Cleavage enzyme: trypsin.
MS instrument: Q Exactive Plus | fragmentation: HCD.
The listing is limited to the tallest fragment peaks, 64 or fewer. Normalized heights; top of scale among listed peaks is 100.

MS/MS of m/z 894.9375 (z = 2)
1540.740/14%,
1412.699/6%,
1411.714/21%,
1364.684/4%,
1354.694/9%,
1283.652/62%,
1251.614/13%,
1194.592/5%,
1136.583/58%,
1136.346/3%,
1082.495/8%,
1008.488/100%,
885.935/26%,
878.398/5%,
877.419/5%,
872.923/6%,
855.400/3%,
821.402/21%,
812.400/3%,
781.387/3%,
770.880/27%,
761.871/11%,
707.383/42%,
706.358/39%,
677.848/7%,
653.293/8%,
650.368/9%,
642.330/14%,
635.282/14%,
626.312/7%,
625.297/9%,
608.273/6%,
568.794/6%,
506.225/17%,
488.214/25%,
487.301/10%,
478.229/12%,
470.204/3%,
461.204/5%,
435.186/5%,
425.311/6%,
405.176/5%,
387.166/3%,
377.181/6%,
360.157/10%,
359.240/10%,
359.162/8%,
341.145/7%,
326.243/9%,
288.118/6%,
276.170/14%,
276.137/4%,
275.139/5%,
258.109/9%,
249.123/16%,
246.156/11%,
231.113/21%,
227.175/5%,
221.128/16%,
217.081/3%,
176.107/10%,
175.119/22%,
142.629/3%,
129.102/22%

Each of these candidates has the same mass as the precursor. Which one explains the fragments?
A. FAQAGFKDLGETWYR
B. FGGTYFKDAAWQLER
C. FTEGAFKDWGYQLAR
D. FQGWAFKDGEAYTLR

Answer: C, FTEGAFKDWGYQLAR. Ion types: b and y; matched: 3 for A, 2 for B, 24 for C and 3 for D.

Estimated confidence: very high, 99%
Assignments: y8 1008.488, y10 1283.652, y9 1136.583, y6 707.383, y12^2 706.358, y13^2 770.880, p-18^2 885.935, b5-18 488.214, y1 175.119, y12 1411.714, y14^2 821.402, b2-18 231.113, b5 506.225, a2 221.128, b2 249.123, int FK 276.170, b6-18 635.282, y10^2 642.330, y13 1540.740, a5 478.229, y2 246.156, y13-18^2 761.871, b3-18 360.157, y4 487.301, y3 359.240, y11 1354.694, a6 625.297, int EGA 258.109, y5 650.368, b6 653.293, b9 1082.495, y11^2 677.848, int TEG 288.118, y9^2 568.794, int EGAF 405.176, b4 435.186, b8-18 878.398, y14-18^2 812.400, b7 781.387
Probable second peptide in the scan: LLVVIGPC[Carbamidomethyl]SIHDPVAAK [z=2] - b2 227.175, b3 326.243, b4 425.311, y11 1194.592, y12 1251.614